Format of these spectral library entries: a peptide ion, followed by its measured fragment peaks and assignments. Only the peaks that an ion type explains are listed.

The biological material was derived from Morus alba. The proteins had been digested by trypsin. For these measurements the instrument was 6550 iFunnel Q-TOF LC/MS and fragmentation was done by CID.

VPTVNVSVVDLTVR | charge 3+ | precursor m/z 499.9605
	60.045	12 = immonium S
	72.081	100 = immonium V
	86.097	14 = immonium L/I
	171.149	3 = VV-CO internal
	173.127	2 = TV-CO internal
	175.118	5 = y1
	199.143	2 = VV internal
	201.122	3 = TV internal
	215.101	11 = VD internal
	229.116	2 = DL internal
	274.187	2 = y2
	351.705	6 = y6++
	375.235	15 = y3
	397.244	3 = b4
	401.203	2 = SVVD internal
	412.217	5 = PTVN internal
	488.315	16 = y4
	511.287	11 = b5
	585.333	5 = y5-H2O
	603.343	47 = y5
	610.351	10 = b6
	679.375	11 = b7-H2O
	697.384	10 = b7
	702.412	20 = y6
	778.445	3 = b8-H2O
	779.433	4 = b8-NH3
	796.454	10 = b8
	801.482	7 = y7
	1010.549	3 = b10
Confidence: very high, 99%

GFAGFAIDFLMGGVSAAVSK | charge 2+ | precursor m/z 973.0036
	72.081	29 = immonium V
	120.079	44 = immonium F
	234.146	87 = y2
	276.132	39 = b3
	333.154	60 = b4
	333.213	29 = y3
	404.253	72 = y4
	452.229	100 = a5
	475.287	45 = y5
	480.225	42 = b5
	523.266	48 = a6
	551.260	25 = b6
	562.318	36 = y6
	646.336	48 = b7-H2O
	664.341	47 = b7
	718.421	26 = y8
	775.431	71 = y9
	779.379	34 = b8
	906.474	78 = y10
	926.435	29 = b9
	964.476	33 = precursor-NH3++
	1019.558	35 = y11
	1166.638	25 = y12
	1227.586	29 = b12
	1281.653	85 = y13
	1394.741	32 = y14
	1465.778	24 = y15
	1612.822	24 = y16
Confidence: very high, 99%

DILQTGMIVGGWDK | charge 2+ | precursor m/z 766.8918
	86.095	55 = immonium L/I
	159.090	13 = immonium W
	201.123	96 = a2
	229.118	100 = b2
	262.135	17 = y2
	342.200	78 = b3
	448.212	11 = y3
	470.257	28 = b4
	505.240	53 = y4
	553.288	14 = b5-H2O
	562.259	62 = y5
	571.311	15 = b5
	587.292	22 = y11-H2O++
	628.330	12 = b6
	652.840	36 = y12++
	661.327	47 = y6
	757.897	56 = precursor-H2O++
	758.387	14 = precursor-NH3++
	774.402	23 = y7
	854.443	11 = b8-H2O
	872.447	21 = b8
	905.442	18 = y8
	962.472	49 = y9
	1063.520	32 = y10
	1064.517	40 = y10 13C
	1191.573	43 = y11
	1286.657	12 = y12-H2O
	1304.658	13 = y12
Confidence: very high, 99%